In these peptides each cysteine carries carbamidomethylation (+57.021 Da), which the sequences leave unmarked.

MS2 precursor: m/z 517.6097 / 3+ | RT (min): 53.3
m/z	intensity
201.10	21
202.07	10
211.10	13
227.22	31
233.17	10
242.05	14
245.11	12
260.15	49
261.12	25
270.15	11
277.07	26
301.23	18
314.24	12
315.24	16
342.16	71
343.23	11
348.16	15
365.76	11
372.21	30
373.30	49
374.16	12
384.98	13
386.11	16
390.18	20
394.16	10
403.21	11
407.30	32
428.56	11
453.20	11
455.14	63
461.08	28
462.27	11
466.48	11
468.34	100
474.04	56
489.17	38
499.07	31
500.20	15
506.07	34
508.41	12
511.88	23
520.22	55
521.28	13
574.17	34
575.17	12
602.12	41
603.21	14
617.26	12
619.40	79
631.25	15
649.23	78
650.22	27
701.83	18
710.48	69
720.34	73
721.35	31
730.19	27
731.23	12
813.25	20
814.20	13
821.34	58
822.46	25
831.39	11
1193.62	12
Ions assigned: 260.15 is y2 | 373.30 is y3 | 520.22 is y4 | 649.23 is y5 | 720.34 is y6 | 821.34 is y7 | 211.10 is b2 | 455.14 is b4 | 602.12 is b5 | 730.19 is b6 | 365.76 is b6++ | 831.39 is b7 | 242.05 is y2-H2O | 631.25 is y5-H2O | 813.25 is b7-H2O | 407.30 is b7-H2O++ | 374.16 is y3 isotope | 521.28 is y4 isotope | 603.21 is b5 isotope | 650.22 is y5 isotope | 721.35 is y6 isotope | 731.23 is b6 isotope | 814.20 is b7-H2O isotope | 822.46 is y7 isotope
Best hit: LPEDFQTAEFLLK
ID confidence: 99%
Alternatives: n/a
Molecular formula: C73H111N15O22; Monoisotopic mass: 1549.8028 Da; Matched intensity: 43%; Protein: Acetyl-coenzyme A carboxylase carboxyl transferase subunit beta (accD, C0SP93); Neutral mass: 1549.807 Da; Stretches of unproven order: L1-P2, E3-D4, L12-K13

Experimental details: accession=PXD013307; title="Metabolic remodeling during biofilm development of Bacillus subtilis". The sample comes from Bacillus subtilis subsp. subtilis NCIB 3610 = ATCC 6051 = DSM 10. Sample conditions: strain: NCIB 3610; material: pellicle biofilm cells; time: 28 h. Protein cleavage by trypsin. Fragmentation technique: HCD. Fragment tolerance: 0.5 m/z.